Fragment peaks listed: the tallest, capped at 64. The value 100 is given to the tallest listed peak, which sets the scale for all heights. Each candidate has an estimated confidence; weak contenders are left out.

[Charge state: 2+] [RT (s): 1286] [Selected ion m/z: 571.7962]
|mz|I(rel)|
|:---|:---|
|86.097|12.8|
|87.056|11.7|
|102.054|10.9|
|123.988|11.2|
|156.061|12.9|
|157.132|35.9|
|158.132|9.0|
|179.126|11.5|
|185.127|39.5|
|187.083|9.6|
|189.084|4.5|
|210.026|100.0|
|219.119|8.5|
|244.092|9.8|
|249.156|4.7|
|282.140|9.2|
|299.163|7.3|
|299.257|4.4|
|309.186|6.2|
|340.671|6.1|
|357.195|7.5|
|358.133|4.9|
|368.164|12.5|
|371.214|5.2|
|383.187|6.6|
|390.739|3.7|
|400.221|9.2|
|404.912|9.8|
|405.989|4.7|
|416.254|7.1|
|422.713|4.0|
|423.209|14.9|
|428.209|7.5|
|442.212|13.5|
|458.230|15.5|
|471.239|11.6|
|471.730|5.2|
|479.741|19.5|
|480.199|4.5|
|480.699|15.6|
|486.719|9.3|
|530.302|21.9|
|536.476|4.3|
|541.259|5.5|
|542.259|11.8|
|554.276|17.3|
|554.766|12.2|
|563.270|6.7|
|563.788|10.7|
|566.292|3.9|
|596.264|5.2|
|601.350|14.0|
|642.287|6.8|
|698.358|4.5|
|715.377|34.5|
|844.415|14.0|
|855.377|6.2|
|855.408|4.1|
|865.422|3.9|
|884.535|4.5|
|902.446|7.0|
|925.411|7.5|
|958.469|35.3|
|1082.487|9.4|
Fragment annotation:
416.25: y4+
530.30: y5+
601.35: y6+
715.38: y7+
844.42: y8+
422.71: y8++
958.47: y9+
479.74: y9++
185.13: b2+
299.16: b3+
428.21: b4+
542.26: b5+
698.36: y7-NH3+
282.14: b3-NH3+
596.26: b6-NH3+
157.13: a2+
358.13: internal-NEN
86.10: Imm-L/I
102.05: Imm-E
Best match: AINENANGLAR
Conf.: 0.90
Modifications: none
Molecular formula: C46H79N17O17
Calculated monoisotopic mass: 1141.5840 Da
Cleavage: one end was not made by the enzyme

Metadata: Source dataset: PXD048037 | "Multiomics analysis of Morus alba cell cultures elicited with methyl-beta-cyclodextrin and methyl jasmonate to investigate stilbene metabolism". The analysed material came from Morus alba. Sample details: material: suspension culture cells; extract: total protein, phenol extraction, tryptic digest. The sample was digested using trypsin. Acquisition: CID on 6550 iFunnel Q-TOF LC/MS.